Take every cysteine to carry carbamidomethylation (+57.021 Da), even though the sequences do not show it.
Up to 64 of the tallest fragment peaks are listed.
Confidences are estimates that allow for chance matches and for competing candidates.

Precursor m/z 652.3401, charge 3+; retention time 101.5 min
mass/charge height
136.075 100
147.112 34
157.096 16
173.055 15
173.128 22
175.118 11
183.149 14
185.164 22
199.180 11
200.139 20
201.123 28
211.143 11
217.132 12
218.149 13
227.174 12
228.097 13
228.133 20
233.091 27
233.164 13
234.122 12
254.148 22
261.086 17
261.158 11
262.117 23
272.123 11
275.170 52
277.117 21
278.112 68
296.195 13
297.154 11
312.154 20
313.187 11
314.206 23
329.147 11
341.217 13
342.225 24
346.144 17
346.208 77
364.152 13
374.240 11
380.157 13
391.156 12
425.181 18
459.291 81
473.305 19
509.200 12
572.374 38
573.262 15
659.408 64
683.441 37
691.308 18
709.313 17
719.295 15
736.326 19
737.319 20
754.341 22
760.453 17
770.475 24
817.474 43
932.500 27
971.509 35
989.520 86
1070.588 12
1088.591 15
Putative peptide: YNFESLLVGDGTSILAGAK
Reliability: 99%
Modified residues: none; Theoretical neutral mass: 1954.0048 Da; Precursor mass error: -3.2 ppm; Intensity explained: 68%; Bond coverage: 15 of 18; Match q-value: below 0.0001; Precursor neutral mass: 1953.998 Da; Stretches of unproven order: Y1-N2, E4-L6
Peak labels: {"136.075": "imm Y", "147.112": "y_1", "157.096": "internal-VG", "173.055": "internal-GD", "199.180": "internal-LL-CO", "200.139": "y_2-H2O", "201.123": "y_2-NH3", "218.149": "y_2", "227.174": "internal-LL", "234.122": "internal-NF-CO", "261.086": "b_2-NH3", "262.117": "internal-NF", "272.123": "internal-VGD", "275.170": "y_3", "277.117": "internal-FE", "278.112": "b_2", "296.195": "internal-SLL-H2O", "313.187": "internal-LAGA", "314.206": "internal-SLL", "346.208": "y_4", "364.152": "internal-FES", "425.181": "b_3", "459.291": "y_5", "572.374": "y_6", "659.408": "y_7", "736.326": "b_6-H2O", "754.341": "b_6", "760.453": "y_8", "817.474": "y_9", "932.500": "y_10", "971.509": "y_11-H2O", "989.520": "y_11", "1070.588": "y_12-H2O", "1088.591": "y_12"}

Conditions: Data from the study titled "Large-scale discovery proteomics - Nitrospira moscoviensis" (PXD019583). Material from Nitrospira moscoviensis was analysed. Experimental condition: run type: fraction series; strain: M-1; genome: NZ_CP011801.1; material: cells; medium: NOB mineral salts medium with nitrite; setting: membrane bioreactor, steady state; extract: soluble protein fraction, high pH reversed-phase fractionated; fraction: high pH fraction 6. The protein sample was treated with trypsin for digestion. What were the spectra measured on? Q Exactive.